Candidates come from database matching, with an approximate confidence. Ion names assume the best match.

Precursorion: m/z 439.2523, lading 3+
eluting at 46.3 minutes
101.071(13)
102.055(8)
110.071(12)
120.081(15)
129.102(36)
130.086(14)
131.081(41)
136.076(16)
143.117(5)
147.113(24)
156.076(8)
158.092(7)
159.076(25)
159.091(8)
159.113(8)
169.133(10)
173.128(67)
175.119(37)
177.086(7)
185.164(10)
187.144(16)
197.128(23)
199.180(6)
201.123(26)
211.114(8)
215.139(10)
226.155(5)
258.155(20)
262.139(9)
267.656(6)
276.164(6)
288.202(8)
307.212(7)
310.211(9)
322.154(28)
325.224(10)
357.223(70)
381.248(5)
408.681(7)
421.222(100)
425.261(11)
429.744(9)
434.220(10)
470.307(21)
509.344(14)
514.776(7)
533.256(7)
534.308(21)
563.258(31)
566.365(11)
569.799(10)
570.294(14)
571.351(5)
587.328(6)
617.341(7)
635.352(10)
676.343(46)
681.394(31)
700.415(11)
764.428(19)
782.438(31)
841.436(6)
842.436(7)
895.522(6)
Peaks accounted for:
175.119 → y(1)
322.154 → y(2)
421.222 → y(3)
211.114 → y(3)++
534.308 → y(4)
267.656 → y(4)++
635.352 → y(5)
226.155 → b(2)
325.224 → b(3)
509.344 → b(5)
566.365 → b(6)
681.394 → b(7)
782.438 → b(8)
895.522 → b(9)
158.092 → y(1)-NH3
258.155 → y(2)-CH4SO
357.223 → y(3)-CH4SO
470.307 → y(4)-CH4SO
571.351 → y(5)-CH4SO
617.341 → y(5)-H2O
307.212 → b(3)-H2O
764.428 → b(8)-H2O
310.211 → int(PVI)
381.248 → int(PVIA)
ID: KPVIAGDTLVM(ox)R, firm, 99%
Elemental formula: C57H102N16O17S
Theoretical neutral mass: 1314.7330 Da
Share of listed intensity explained: 44%
Measured neutral mass: 1314.735 Da
Order taken from the database: K1-P2, I4-A5

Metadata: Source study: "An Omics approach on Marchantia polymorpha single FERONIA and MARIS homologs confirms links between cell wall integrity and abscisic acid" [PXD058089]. Sample species: Marchantia polymorpha. Thalli with rhizoids ground, urea/DTT extraction, chloroform-methanol precipitation, trypsin digest; pooled library SCX StageTip fractionation; EASY-nLC 1200 C18 nanoLC, Q Exactive Plus, data-dependent Top15 HCD. Recorded for this sample: run type: fraction series; material: thallus with rhizoids; pooled conditions: Tak-1, Tak-2, Mpfer-1, Mpmri-1; extract: strong cation exchange fractionation; fraction: SCX fraction 8. Cleavage enzyme: trypsin. Setup: Q Exactive Plus, HCD.